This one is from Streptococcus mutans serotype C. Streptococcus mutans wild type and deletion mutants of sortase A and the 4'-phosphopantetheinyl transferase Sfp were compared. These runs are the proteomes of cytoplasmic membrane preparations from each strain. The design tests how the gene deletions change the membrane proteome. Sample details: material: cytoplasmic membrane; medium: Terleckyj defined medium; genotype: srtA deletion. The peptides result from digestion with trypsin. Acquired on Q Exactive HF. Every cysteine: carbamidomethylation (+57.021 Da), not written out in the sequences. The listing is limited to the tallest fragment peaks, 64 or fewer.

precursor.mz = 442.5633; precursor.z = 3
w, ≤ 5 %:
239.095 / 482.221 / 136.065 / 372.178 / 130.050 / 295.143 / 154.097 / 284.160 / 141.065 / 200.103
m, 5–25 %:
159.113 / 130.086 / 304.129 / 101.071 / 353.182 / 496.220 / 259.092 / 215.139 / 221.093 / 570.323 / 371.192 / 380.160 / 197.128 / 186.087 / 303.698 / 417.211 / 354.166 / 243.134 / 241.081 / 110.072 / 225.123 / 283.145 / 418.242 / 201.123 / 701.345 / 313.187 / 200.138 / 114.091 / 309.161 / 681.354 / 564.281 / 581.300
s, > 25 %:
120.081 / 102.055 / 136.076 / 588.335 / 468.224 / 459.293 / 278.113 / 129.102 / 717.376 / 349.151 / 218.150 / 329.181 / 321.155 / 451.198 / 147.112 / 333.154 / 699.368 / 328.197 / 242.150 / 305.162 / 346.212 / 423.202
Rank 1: YGGAFLEELQAK [0.99]
Modifications: none
Elemental formula: C61H92N14O19
Theoretical neutral mass: 1324.6663 Da
Mass error: +1.3 ppm
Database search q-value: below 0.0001
Residues the ladder does not order: Y1-G2
Annotated peaks: 120.081 [imm(F)], 102.055 [imm(E)], 136.076 [imm(Y)], 588.335 [y5], 468.224 [a5], 459.293 [y4], 278.113 [b3], 129.102 [y1-H2O], 717.376 [y6], 349.151 [b4], 218.150 [y2], 329.181 [y3-NH3], 321.155 [a4], 147.112 [y1], 333.154 [int GGAF], 699.368 [y6-H2O], 328.197 [y3-H2O], 242.150 [int LQ], 346.212 [y3], 130.086 [y1-NH3], 101.071 [imm(Q)], 353.182 [int ELQ-H2O], 496.220 [b5], 259.092 [int EE], 215.139 [int LE-CO], 221.093 [b2], 570.323 [y5-H2O], 371.192 [int ELQ], 186.087 [int GGA], 354.166 [int LEE-H2O], 243.134 [int LE], 241.081 [int EE-H2O], 225.123 [int LE-H2O], 201.123 [y2-NH3], 313.187 [int LQA], 200.138 [y2-H2O], 372.178 [int LEE], 200.103 [int QA]